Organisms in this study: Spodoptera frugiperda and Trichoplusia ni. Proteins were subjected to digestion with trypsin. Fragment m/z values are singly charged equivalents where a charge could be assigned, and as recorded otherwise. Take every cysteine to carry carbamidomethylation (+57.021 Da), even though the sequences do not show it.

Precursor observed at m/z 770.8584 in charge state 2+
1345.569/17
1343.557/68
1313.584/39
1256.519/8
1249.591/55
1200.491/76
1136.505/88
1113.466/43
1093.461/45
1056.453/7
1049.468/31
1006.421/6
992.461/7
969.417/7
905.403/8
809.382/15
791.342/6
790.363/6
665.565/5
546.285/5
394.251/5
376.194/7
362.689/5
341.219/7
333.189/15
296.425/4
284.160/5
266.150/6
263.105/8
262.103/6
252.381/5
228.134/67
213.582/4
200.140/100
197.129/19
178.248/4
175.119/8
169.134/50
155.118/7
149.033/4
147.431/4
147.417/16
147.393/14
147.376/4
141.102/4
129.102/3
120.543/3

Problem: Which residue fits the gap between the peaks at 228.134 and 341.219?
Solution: The observed gap, 113.085, agrees with the residue mass of leucine or isoleucine (L/I), 113.084.

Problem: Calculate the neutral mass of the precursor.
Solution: 1539.702 Da; that is (m/z − 1.00728) times 2.

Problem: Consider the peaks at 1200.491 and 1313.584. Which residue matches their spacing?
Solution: The separation is 113.093, consistent with leucine or isoleucine (L/I) at residue mass 113.084.

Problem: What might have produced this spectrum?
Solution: NIISGSCSM(+15.99)LESAR
ID confidence: very strong

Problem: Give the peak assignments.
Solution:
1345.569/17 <?>
1343.557/68 <?>
1313.584/39 <y12>
1256.519/8 <?>
1249.591/55 <y12-CH4SO>
1200.491/76 <y11>
1136.505/88 <y11-CH4SO>
1113.466/43 <y10>
1093.461/45 <?>
1056.453/7 <y9>
1049.468/31 <y10-CH4SO>
1006.421/6 <?>
992.461/7 <?>
969.417/7 <y8>
905.403/8 <?>
809.382/15 <y7>
791.342/6 <?>
790.363/6 <?>
665.565/5 <?>
546.285/5 <?>
394.251/5 <?>
376.194/7 <?>
362.689/5 <?>
341.219/7 <b3>
333.189/15 <y3>
296.425/4 <?>
284.160/5 <?>
266.150/6 <?>
263.105/8 <?>
262.103/6 <?>
252.381/5 <?>
228.134/67 <b2>
213.582/4 <?>
200.140/100 <a2>
197.129/19 <?>
178.248/4 <?>
175.119/8 <y1>
169.134/50 <?>
155.118/7 <?>
149.033/4 <?>
147.431/4 <?>
147.417/16 <?>
147.393/14 <?>
147.376/4 <?>
141.102/4 <?>
129.102/3 <?>
120.543/3 <?>

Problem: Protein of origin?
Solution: Talin-1 (LOC118280010, A0A9R0F135, Spodoptera frugiperda), residues 1622 to 1635 (not unique: other genes encoding it, 2).